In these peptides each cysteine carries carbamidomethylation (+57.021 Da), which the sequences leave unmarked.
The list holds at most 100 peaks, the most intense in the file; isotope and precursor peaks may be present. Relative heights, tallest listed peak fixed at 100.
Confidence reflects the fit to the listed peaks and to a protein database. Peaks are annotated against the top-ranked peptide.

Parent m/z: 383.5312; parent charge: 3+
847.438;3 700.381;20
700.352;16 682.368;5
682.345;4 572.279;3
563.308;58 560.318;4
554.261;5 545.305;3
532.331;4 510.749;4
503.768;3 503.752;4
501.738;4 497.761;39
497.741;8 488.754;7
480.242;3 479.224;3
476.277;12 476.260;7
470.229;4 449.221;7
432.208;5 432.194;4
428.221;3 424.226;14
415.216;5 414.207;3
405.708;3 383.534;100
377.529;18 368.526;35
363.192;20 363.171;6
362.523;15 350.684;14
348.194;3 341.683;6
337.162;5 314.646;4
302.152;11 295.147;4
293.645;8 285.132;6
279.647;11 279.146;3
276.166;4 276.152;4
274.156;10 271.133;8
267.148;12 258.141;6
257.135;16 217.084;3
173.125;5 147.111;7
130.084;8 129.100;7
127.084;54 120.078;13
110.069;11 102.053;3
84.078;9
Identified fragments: [(147.111, "y1+"), (276.152, "y2+"), (363.192, "y3+"), (295.147, "y5++"), (510.749, "y9++"), (129.100, "b2++"), (501.738, "b9++"), (130.084, "y1-NH3+"), (258.141, "y2-H2O+"), (428.221, "b8-H2O++"), (377.529, "precursor-H2O+++"), (102.053, "imm(E)")]
Candidates:
  KKSTDEPSEK (confidence 0.90)
Mods: none
Chemical formula: C47H81N13O20
Theoretical neutral mass: 1147.5721 Da
Mass error: -0.3 ppm
Matched intensity: 12%
Bond coverage: 6 of 9
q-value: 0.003
Protein match: Fructose-1,6-bisphosphatase 1 (FBP1, P09467)
Residues: 142-151
Taxon: Homo sapiens
Precursor neutral mass: 1147.572 Da
Stretches of unproven order: S3-D5, E6-P7

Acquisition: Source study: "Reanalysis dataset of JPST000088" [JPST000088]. Organism: Homo sapiens. The proteins underwent trypsin digestion. The data come from TripleTOF 5600.